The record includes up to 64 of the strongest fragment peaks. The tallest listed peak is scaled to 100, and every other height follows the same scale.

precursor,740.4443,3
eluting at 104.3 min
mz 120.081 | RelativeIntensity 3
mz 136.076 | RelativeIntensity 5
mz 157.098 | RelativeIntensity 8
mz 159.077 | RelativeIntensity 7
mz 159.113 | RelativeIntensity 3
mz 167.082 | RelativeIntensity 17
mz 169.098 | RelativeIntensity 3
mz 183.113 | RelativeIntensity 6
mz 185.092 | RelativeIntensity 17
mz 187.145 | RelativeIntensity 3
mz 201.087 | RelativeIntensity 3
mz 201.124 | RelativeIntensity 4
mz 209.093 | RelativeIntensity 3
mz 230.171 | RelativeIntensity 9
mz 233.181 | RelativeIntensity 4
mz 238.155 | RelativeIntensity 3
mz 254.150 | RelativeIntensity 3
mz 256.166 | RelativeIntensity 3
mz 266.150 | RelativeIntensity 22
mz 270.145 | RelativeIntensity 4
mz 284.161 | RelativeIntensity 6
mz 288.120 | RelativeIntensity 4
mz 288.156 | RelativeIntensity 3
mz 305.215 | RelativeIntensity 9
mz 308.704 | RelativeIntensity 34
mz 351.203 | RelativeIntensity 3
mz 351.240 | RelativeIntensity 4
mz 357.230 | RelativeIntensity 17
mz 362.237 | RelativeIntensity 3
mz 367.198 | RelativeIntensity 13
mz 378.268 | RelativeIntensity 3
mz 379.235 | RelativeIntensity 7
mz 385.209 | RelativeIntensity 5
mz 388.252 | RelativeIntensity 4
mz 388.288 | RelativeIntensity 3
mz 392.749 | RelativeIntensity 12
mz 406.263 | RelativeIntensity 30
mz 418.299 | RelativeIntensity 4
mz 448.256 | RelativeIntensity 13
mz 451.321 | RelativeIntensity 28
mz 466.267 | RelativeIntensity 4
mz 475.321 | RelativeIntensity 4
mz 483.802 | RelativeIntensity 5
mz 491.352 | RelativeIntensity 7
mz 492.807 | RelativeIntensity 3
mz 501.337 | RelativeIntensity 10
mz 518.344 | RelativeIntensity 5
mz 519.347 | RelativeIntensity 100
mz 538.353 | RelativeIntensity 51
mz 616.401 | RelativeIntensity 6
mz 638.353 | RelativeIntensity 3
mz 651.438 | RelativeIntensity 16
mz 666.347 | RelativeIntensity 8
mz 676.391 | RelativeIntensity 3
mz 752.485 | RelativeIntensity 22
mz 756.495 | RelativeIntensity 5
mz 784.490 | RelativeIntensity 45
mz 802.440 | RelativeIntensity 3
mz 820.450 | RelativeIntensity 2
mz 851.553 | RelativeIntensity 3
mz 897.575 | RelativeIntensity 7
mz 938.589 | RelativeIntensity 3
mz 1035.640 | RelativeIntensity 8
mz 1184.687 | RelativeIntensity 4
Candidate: [TMTpro]-TLPPAISAEPSVTLSK[TMTpro]
How sure: secure, 99%
Monoisotopic mass: 2218.3070 Da
Error: +1.8 ppm
Intensity explained: 72%
Backbone bonds with an ion: 12 of 15
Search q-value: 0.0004
Organism: Rattus norvegicus
Measured neutral mass: 2218.311 Da
Labelled peaks: internal-PS-CO at 157.098, internal-SA at 159.077, internal-PS-H2O at 167.082, internal-PA at 169.098, internal-IS-H2O at 183.113, internal-PS at 185.092, internal-AE at 201.087, internal-IS at 201.124, internal-PPA at 266.150, internal-SVT-H2O at 270.145, internal-PSV at 284.161, internal-SAE at 288.120, internal-SVT at 288.156, tag ion at 305.215, a1 at 378.268, internal-LPPA at 379.235, internal-PSVT at 385.209, b1 at 406.263, y1 at 451.321, internal-PPAIS at 466.267, a2 at 491.352, b2-H2O at 501.337, b2 at 519.347, y2 at 538.353, b3 at 616.401, y3 at 651.438, y4 at 752.485, a5 at 756.495, b5 at 784.490, y5 at 851.553, b6 at 897.575, y6 at 938.589, y7 at 1035.640, b9 at 1184.687

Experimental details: Sample origin: Rattus norvegicus. Recorded for this sample: material: whole brain. The enzyme used for digestion was trypsin. Measured on Orbitrap Fusion (HCD).